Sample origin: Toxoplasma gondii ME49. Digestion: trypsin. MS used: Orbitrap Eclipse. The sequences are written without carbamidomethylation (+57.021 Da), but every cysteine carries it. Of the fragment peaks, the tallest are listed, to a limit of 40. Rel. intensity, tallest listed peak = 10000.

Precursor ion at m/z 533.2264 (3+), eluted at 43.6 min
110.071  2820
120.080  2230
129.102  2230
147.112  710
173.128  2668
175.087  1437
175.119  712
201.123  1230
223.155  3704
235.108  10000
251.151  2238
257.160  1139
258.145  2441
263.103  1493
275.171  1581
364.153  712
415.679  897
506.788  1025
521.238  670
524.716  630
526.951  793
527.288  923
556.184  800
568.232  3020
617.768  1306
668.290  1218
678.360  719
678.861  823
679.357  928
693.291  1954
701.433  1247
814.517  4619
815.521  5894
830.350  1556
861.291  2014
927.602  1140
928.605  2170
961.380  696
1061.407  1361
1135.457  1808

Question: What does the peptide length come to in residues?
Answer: 14 residues.

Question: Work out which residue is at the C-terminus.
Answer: It is lysine (K).

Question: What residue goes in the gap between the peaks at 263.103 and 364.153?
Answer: gap=101.050; residue=threonine (T); residue mass=101.048

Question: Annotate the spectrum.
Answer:
147.11  y1
275.17  y2
521.24  y4
693.29  y6
830.35  y7
415.68  y7^2
961.38  y8
524.72  y9^2
1135.46  y10
568.23  y10^2
617.77  y11^2
668.29  y12^2
263.10  b2
364.15  b3
129.10  y1-H2O
257.16  y2-H2O
258.15  y2-NH3
235.11  a2
173.13  internal-TV-CO
201.12  internal-TV
110.07  Imm-H
120.08  Imm-F

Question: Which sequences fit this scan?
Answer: DFTVSSMHGDMDQK, 0.99

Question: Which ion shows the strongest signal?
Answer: It is a2 at m/z 235.108: the first 2 residues (DF), charge 1+, minus CO.

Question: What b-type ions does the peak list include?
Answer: b2 and b3.

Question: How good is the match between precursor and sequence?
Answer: The theoretical value, m/z 533.2256, yields a relative error of +1.6 ppm.

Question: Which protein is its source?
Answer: RNA helicase (TGME49_250770, A0A125YLG2), residues 302 to 315.